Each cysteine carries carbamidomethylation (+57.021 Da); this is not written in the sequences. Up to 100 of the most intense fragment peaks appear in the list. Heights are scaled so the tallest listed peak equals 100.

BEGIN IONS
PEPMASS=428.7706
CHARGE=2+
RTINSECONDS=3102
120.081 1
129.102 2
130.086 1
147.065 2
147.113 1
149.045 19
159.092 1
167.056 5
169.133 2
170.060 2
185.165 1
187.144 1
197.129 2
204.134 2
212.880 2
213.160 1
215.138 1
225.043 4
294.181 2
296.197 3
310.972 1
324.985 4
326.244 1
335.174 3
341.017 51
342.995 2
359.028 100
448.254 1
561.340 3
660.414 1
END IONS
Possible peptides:
1. T[-18.0106]LVLLMGK [40%]
2. anything else [60%]
Precursor neutral mass: 855.527 Da
What each peak is:
y1: 147.113
y2: 204.134
y3: 335.174
y4: 448.254
y5: 561.340
y6: 660.414
b2: 197.129
b3: 296.197
y1-H2O: 129.102
y1-NH3: 130.086
a2: 169.133

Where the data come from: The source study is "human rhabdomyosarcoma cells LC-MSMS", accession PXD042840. The sample under study is from Homo sapiens. Recorded for this sample: strain: RD cell line; EV-A71 strain H; material: cells; medium: DMEM with 2% FBS; treatment: EV-A71 infection + Pien Tze Huang; dose: 20 µg/mL Pien Tze Huang; MOI 0.01; time: 24 h. Peptides were produced with trypsin as the protease. Setup: Q Exactive HF, HCD.